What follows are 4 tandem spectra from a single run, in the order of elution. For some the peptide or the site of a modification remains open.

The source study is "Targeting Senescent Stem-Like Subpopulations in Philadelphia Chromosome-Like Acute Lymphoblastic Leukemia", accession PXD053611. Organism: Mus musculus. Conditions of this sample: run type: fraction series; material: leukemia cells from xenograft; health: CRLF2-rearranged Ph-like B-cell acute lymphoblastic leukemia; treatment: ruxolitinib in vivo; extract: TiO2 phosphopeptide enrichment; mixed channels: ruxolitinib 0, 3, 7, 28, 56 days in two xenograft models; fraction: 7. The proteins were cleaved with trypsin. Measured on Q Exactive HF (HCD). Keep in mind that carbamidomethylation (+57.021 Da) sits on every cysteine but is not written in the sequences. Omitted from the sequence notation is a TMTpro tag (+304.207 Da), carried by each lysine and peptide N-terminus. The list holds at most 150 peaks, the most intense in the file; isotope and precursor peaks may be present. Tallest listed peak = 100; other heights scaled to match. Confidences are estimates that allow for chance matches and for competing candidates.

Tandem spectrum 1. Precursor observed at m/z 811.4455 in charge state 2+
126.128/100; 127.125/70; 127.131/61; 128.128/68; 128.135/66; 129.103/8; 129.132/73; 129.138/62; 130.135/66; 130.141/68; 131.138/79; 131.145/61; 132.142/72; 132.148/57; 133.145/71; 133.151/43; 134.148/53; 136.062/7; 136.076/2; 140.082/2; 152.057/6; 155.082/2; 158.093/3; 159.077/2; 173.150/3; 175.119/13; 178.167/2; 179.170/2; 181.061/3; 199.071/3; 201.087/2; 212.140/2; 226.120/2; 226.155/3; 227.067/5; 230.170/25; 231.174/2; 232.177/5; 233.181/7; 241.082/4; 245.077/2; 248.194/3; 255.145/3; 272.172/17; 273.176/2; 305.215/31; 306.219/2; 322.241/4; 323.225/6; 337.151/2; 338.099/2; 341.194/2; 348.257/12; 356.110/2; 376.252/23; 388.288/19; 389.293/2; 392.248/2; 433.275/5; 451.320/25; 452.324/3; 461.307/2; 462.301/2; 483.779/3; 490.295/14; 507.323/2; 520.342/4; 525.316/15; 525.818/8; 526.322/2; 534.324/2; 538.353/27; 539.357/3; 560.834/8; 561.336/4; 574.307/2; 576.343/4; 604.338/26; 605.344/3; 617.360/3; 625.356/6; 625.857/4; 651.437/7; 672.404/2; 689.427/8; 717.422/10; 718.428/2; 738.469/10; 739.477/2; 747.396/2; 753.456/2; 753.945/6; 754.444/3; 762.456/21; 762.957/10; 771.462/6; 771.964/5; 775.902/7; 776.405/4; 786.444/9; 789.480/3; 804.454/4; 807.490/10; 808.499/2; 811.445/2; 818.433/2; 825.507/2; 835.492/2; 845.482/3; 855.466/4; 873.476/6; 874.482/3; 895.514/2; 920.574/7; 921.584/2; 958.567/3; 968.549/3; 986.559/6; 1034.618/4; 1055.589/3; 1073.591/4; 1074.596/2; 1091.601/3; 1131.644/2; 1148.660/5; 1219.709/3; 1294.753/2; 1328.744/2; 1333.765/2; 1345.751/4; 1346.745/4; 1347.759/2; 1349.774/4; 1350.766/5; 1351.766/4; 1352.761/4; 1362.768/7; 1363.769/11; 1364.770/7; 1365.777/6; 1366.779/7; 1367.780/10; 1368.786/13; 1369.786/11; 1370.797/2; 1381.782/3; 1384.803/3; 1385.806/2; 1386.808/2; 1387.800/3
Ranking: {"ANNLS[+79.9663]SLSK": "leaning", "ANNLSS[+79.9663]LSK": "doubtful"}
Taxon: Mus musculus; Measured neutral mass: 1620.876 Da
Peak labels (top candidate): 126.13 reporter | 131.14 reporter | 129.13 reporter | 132.14 reporter | 133.15 reporter | 127.13 reporter | 128.13 reporter | 130.14 reporter | 130.14 reporter | 128.14 reporter | 129.14 reporter | 131.15 reporter | 127.13 reporter | 132.15 reporter | 134.15 reporter | 133.15 reporter | 305.22 intact tag | 538.35 y(2) | 604.34 b(3) | 451.32 y(1) | 376.25 b(1) | 762.46 parent-H3PO4^2+ | 490.30 b(2) | 348.26 a(1) | 717.42 b(4) | 807.49 y(5)-H3PO4 | 762.96 parent-H3PO4^2+ iso1 | 738.47 y(4) | 786.44 b(5)-H3PO4 | 689.43 a(4) | 920.57 y(6)-H3PO4 | 651.44 y(3) | 986.56 b(7)-H3PO4 | 873.48 b(6)-H3PO4 | 1148.66 y(8)-H3PO4 | 1073.59 b(8)-H3PO4 | 576.34 a(3) | 1034.62 y(7)-H3PO4 | 520.34 y(2)-H2O | 452.32 y(1) iso1 | 605.34 b(3) iso1 | 539.36 y(2) iso1 | 874.48 b(6)-H3PO4 iso1 | 306.22 intact tag iso1 | 462.30 a(2) | 808.50 y(5)-H3PO4 iso1 | 739.48 y(4) iso1 | 921.58 y(6)-H3PO4 iso1 | 811.45 parent^2+ | 718.43 b(4) iso1 | 1074.60 b(8)-H3PO4 iso1

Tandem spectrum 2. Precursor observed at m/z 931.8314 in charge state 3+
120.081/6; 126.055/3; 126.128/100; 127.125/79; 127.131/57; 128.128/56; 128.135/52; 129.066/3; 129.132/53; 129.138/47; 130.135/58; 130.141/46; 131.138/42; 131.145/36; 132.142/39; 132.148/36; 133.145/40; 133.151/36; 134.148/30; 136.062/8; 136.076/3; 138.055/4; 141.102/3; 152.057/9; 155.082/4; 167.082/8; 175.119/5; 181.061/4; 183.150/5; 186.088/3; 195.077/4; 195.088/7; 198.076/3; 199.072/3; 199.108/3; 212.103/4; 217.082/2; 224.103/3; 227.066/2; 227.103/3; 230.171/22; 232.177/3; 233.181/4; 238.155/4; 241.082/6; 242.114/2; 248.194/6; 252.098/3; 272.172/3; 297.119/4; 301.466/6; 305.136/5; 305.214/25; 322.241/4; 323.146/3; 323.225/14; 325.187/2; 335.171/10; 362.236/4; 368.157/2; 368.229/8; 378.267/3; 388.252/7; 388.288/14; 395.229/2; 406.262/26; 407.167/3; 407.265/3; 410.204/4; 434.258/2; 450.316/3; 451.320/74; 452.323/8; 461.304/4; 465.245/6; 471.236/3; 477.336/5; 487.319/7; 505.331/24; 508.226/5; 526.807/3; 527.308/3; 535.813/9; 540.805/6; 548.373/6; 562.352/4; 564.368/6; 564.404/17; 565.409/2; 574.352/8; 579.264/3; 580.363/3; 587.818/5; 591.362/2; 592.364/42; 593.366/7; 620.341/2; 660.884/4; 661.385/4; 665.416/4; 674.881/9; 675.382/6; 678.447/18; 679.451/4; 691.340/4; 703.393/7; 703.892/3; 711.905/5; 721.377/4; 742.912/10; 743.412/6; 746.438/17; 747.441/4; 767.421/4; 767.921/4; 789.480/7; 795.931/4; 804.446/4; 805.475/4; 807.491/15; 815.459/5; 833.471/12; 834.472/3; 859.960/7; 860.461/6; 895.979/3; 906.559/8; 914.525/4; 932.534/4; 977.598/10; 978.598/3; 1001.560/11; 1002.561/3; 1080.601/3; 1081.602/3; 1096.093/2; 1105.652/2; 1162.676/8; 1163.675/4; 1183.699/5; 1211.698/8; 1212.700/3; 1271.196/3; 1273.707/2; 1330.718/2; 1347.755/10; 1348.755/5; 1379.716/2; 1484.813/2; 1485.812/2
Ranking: {"TVSPGSVS[+79.9663]PIHGQGQAVENLK": "confident"}
Mods: phosphorylation on S8; Calculated monoisotopic mass: 2792.4719 Da; Precursor mass error: +0.2 ppm; Measured neutral mass: 2792.472 Da; Residues the ladder does not order: P4-G5, V7-I10, G12-Q13
Peak labels: 126.13 reporter | 127.13 reporter | 451.32 y(1) | 130.14 reporter | 127.13 reporter | 128.13 reporter | 129.13 reporter | 128.14 reporter | 129.14 reporter | 130.14 reporter | 592.36 b(3) | 131.14 reporter | 133.15 reporter | 132.14 reporter | 132.15 reporter | 133.15 reporter | 131.15 reporter | 134.15 reporter | 406.26 b(1) | 305.21 intact tag | 505.33 b(2) | 678.45 y(3) | 746.44 b(5) | 564.40 y(2) | 807.49 y(4) | 833.47 b(6) | 1001.56 b(8)-H3PO4 | 977.60 y(6) | 742.91 y(11)^2+ | 1347.76 y(10) | 674.88 b(11)-H3PO4^2+ | 574.35 b(3)-H2O | 452.32 y(1) iso1 | 906.56 y(5) | 1162.68 y(8) | 1211.70 b(10)-H3PO4 | 487.32 b(2)-H2O | 703.39 b(12)-H3PO4^2+ | 195.09 int(HG) | 593.37 b(3) iso1 | 789.48 y(4)-H2O | 859.96 b(15)-H3PO4^2+ | 860.46 b(15)-H3PO4^2+ iso1 | 743.41 y(11)^2+ iso1 | 564.37 a(3) | 675.38 b(11)-H3PO4^2+ iso1 | 1348.76 y(10) iso1 | 477.34 a(2) | 815.46 b(6)-H2O | 679.45 y(3) iso1 | 767.42 b(13)-H3PO4^2+ | 805.48 a(6) | 1163.68 y(8) iso1 | 155.08 int(PG) | 767.92 b(13)-H3PO4^2+ iso1 | 747.44 b(5) iso1 | 795.93 b(14)-H3PO4^2+ | 914.53 b(7)-H2O | 378.27 a(1) | 1002.56 b(8)-H3PO4 iso1 | 703.89 b(12)-H3PO4^2+ iso1 | 407.27 b(1) iso1 | 1212.70 b(10)-H3PO4 iso1 | 323.15 int(HGQ) | 834.47 b(6) iso1 | 186.09 int(GQ) | 978.60 y(6) iso1 | 224.10 int(SPG-H2O) | 1485.81 y(11) iso1 | 1096.09 y(19)-H3PO4^2+ | 1105.65 y(7) | 242.11 int(SPG) | 1330.72 y(10)-NH3 | 1484.81 y(11) | 1273.71 y(9)-NH3 | 565.41 y(2) iso1

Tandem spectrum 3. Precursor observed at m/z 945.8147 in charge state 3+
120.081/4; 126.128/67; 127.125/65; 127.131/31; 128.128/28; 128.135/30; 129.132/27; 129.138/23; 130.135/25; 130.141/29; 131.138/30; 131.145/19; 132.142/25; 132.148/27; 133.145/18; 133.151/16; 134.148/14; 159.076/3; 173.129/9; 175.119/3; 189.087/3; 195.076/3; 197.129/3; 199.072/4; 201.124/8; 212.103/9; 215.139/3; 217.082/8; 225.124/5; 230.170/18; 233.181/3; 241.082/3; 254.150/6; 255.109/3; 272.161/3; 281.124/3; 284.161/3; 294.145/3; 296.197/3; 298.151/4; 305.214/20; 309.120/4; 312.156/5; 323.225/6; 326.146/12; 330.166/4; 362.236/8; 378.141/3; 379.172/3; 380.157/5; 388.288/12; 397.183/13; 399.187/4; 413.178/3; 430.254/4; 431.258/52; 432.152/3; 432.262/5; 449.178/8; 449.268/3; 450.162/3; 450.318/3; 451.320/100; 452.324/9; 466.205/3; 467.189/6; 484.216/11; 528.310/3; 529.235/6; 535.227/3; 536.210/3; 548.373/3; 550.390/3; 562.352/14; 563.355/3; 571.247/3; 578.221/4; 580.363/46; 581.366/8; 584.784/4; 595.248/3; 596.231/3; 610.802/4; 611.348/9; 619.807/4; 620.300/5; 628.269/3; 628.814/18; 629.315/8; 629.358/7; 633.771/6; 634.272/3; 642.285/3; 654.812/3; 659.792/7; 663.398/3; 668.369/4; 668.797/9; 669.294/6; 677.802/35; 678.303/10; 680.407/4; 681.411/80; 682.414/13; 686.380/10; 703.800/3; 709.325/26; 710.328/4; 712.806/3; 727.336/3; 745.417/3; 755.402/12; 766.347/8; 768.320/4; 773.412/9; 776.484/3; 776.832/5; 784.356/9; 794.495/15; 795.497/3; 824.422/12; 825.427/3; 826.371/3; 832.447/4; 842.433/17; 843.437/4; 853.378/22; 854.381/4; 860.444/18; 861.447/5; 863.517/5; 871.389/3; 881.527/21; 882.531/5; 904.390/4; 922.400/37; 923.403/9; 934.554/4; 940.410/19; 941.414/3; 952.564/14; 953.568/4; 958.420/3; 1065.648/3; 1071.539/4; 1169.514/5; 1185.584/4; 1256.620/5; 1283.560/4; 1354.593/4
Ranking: {"GS[+79.9663]PTGSSPNNASELSLASLTEK": "confident"}
Mods: phosphorylation on S2; Calculated monoisotopic mass: 2834.4196 Da; Precursor mass error: +0.9 ppm; Taxon: Mus musculus; Measured neutral mass: 2834.422 Da; Residues the ladder does not order: P3-T4, P8-N9, S12-S15
Peak labels: 451.32 y(1) | 681.41 y(3) | 126.13 reporter | 127.13 reporter | 431.26 b(2)-H3PO4 | 580.36 y(2) | 127.13 reporter | 128.14 reporter | 131.14 reporter | 130.14 reporter | 128.13 reporter | 129.13 reporter | 132.15 reporter | 709.33 b(4)-H2O | 132.14 reporter | 130.14 reporter | 129.14 reporter | 853.38 b(6)-H2O | 881.53 y(5) | 305.21 intact tag | 940.41 b(7)-H2O | 131.15 reporter | 133.15 reporter | 860.44 b(7)-H3PO4 | 133.15 reporter | 794.50 y(4) | 952.56 y(6) | 134.15 reporter | 562.35 y(2)-H2O | 397.18 int(PNNA) | 682.41 y(3) iso1 | 326.15 int(PNN) | 484.22 int(PNNAS) | 686.38 b(5)-H3PO4 | 452.32 y(1) iso1 | 212.10 int(PN) | 773.41 b(6)-H3PO4 | 784.36 b(5) | 173.13 int(LS-CO) | 362.24 b(1) | 201.12 int(LS) | 581.37 y(2) iso1 | 766.35 b(5)-H2O | 217.08 int(SE) | 629.36 b(4)-H3PO4 | 254.15 int(SLA-H2O) | 529.24 b(2) | 863.52 y(5)-H2O | 1256.62 b(11)-H3PO4 | 432.26 b(2)-H3PO4 iso1 | 882.53 y(5) iso1 | 312.16 int(SEL-H2O) | 861.45 b(7)-H3PO4 iso1 | 1169.51 b(9) | 710.33 b(4)-H2O iso1 | 854.38 b(6)-H2O iso1 | 1185.58 b(10)-H3PO4 | 330.17 int(SEL) | 1283.56 b(10) | 1354.59 b(11) | 953.57 y(6) iso1 | 199.07 int(SE-H2O) | 934.55 y(6)-H2O | 1071.54 b(9)-H3PO4 | 663.40 y(3)-H2O | 197.13 int(LT-H2O) | 941.41 b(7)-H2O iso1 | 272.16 int(SLA) | 795.50 y(4) iso1 | 776.48 y(4)-H2O | 528.31 b(3)-H3PO4 | 189.09 int(SE-CO) | 563.36 y(2)-H2O iso1 | 727.34 b(4) | 159.08 int(TG) | 871.39 b(6) | 413.18 int(SPNN) | 1065.65 y(7) | 958.42 b(7) | 215.14 int(LT)

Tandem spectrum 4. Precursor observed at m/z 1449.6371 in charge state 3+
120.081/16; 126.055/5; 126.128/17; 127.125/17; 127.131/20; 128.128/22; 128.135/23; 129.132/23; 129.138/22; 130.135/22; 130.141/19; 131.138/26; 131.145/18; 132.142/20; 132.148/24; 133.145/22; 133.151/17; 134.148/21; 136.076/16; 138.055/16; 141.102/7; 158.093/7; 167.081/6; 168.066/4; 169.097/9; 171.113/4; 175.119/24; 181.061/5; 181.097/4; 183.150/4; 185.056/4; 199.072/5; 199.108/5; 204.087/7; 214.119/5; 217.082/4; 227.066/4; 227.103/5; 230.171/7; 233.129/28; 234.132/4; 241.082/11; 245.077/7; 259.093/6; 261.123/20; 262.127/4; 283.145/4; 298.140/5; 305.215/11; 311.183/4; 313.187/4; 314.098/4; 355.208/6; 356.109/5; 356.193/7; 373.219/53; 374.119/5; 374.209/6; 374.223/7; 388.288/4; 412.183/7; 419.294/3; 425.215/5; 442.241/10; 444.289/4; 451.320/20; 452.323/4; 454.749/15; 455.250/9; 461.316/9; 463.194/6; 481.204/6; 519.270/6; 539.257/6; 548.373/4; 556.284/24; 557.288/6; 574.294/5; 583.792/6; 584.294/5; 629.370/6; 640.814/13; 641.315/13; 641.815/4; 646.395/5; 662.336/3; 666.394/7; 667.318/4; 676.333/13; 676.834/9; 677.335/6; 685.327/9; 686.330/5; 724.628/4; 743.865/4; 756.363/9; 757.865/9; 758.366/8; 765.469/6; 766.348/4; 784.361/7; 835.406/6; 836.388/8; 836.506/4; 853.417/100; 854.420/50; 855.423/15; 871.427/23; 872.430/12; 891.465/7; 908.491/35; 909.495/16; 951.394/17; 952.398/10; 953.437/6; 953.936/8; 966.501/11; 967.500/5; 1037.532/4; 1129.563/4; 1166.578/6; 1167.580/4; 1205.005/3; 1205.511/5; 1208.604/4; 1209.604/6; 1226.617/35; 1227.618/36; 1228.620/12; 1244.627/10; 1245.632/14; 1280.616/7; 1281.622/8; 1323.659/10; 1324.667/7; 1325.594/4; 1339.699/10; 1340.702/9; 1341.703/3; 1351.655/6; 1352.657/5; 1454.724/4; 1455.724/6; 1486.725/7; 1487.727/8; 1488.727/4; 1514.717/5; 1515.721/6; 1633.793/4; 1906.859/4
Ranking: {"RANFDEENAYFEDEEEDSSNVDLPYIPAENS[+79.9663]PTR": "confident"}
Mods: phosphorylation on S31; Calculated monoisotopic mass: 4345.8773 Da; Precursor mass error: +2.8 ppm; Taxon: Mus musculus; Measured neutral mass: 4345.889 Da; Residues the ladder does not order: A2-N3, F4-D5, F11-D13, E14-I26, P27-S31, P32-T33
Peak labels: 853.42 y(8)-H3PO4 | 373.22 y(3) | 854.42 y(8)-H3PO4 iso1 | 1227.62 y(11)-H3PO4 iso1 | 1226.62 y(11)-H3PO4 | 908.49 b(5) | 233.13 int(PY-CO) | 131.14 reporter | 132.15 reporter | 175.12 y(1) | 556.28 y(5)-H3PO4 | 129.13 reporter | 128.14 reporter | 133.15 reporter | 128.13 reporter | 130.14 reporter | 129.14 reporter | 134.15 reporter | 261.12 int(PY) | 127.13 reporter | 132.14 reporter | 130.14 reporter | 131.15 reporter | 127.13 reporter | 126.13 reporter | 133.15 reporter | 951.39 y(8) | 909.50 b(5) iso1 | 136.08 Y immonium | 120.08 F immonium | 855.42 y(8)-H3PO4 iso2 | 454.75 b(5)^2+ | 640.81 b(8)^2+ | 641.32 b(8)^2+ iso1 | 676.33 b(9)^2+ | 1228.62 y(11)-H3PO4 iso2 | 241.08 int(EE-H2O) | 966.50 y(9)-H3PO4 | 305.22 intact tag | 1339.70 y(12)-H3PO4 | 442.24 y(4)-H3PO4 | 1323.66 a(9) | 952.40 y(8) iso1 | 1340.70 y(12)-H3PO4 iso1 | 685.33 y(6)-H3PO4 | 169.10 int(PA) | 455.25 b(5)^2+ iso1 | 757.87 b(10)^2+ | 756.36 y(7)-H3PO4 | 676.83 b(9)^2+ iso1 | 461.32 b(1) | 1281.62 b(8) iso1 | 953.94 b(13)^2+ iso1 | 1487.73 a(10) iso1 | 758.37 b(10)^2+ iso1 | 141.10 int(PA-CO) | 1280.62 b(8) | 374.22 y(3) iso1 | 356.19 y(3)-NH3 | 158.09 y(1)-NH3 | 412.18 int(PAEN) | 245.08 int(DE) | 1324.67 a(9) iso1 | 1486.73 a(10) | 891.47 b(5)-NH3 | 953.44 b(13)^2+ | 1166.58 b(7) | 355.21 y(3)-H2O | 1455.72 y(13)-H3PO4 iso1 | 1351.66 b(9) | 259.09 int(EE) | 1515.72 b(10) iso1 | 374.21 int(LPY) | 519.27 b(6)^2+ | 629.37 b(3)-NH3 | 583.79 b(7)^2+ | 677.34 b(9)^2+ iso2 | 557.29 y(5)-H3PO4 iso1 | 356.11 int(DEE-H2O) | 646.40 b(3) | 374.12 int(DEE) | 199.11 int(PT) | 298.14 int(PAE) | 1352.66 b(9) iso1 | 967.50 y(9)-H3PO4 iso1 | 686.33 y(6)-H3PO4 iso1 | 214.12 int(NV) | 584.29 b(7)^2+ iso1 | 1514.72 b(10) | 641.82 b(8)^2+ iso2 | 1129.56 y(10)-H3PO4 | 234.13 int(PY-CO) iso1 | 181.10 int(PT-H2O) | 1488.73 a(10) iso2 | 1454.72 y(13)-H3PO4 | 262.13 int(PY) iso1 | 1167.58 b(7) iso1 | 171.11 int(PT-CO) | 1037.53 b(6) | 217.08 int(DE-CO) | 227.07 int(DE-H2O) | 1341.70 y(12)-H3PO4 iso2